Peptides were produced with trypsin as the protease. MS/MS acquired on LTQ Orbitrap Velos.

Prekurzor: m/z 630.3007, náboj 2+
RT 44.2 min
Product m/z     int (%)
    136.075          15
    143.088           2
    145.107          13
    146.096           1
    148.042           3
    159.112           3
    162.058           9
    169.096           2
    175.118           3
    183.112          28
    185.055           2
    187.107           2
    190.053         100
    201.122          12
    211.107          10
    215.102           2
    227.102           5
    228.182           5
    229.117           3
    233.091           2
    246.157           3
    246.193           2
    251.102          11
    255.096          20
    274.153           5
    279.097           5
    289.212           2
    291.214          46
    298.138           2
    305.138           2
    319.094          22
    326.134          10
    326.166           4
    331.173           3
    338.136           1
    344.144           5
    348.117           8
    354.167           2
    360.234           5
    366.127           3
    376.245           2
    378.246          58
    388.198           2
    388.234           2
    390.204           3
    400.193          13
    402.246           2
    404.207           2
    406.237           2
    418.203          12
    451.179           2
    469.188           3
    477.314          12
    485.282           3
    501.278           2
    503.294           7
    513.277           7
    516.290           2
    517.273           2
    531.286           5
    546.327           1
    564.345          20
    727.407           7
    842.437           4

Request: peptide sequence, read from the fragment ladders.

The precursor at m/z 630.3007, charge 2+, has a neutral mass of 1258.587 Da.

y series, read from the C-terminus, beginning at water plus a proton (19.018):
y1 291.214: +272.196 = K(+144.10)
y2 378.246: +87.032 = S
y3 477.314: +99.068 = V
y4 564.345: +87.031 = S
y5 727.407: +163.062 = Y
y6 842.437: +115.030 = D
Step from the final y ion to the whole peptide (MH+): 417.16 = an open gap

For the b series, read from the N-terminus and start from a proton (1.007):
b1 190.053: +189.046 = M(+15.99) with the terminal +42.01
b2 319.094: +129.041 = E

Joining the ladders at b 319.094 and y 842.437: 99.07 = V

Assigned peptide [+42.0106]-M[+15.9949]EVDYSVSK[+144.1021], theoretical mass 1258.587 Da.

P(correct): 99%
Matched peaks:
  291.214 y1
  378.246 y2
  477.314 y3
  564.345 y4
  727.407 y5
  842.437 y6
  190.053 b1
  319.094 b2
  360.234 y2-H2O
  255.096 b2-CH4SO
  354.167 b3-CH4SO
  469.188 b4-CH4SO
  162.058 a1
  159.112 int SV-CO
  169.096 int SV-H2O
  187.107 int SV
  201.122 int EV-CO
  211.107 int EV-H2O
  215.102 int VD
  229.117 int EV
  233.091 int YS-H2O
  251.102 int YS
  279.097 int DY
  326.134 int EVD-H2O
  344.144 int EVD
  348.117 int DYS-H2O
  366.127 int DYS
  136.075 imm(Y)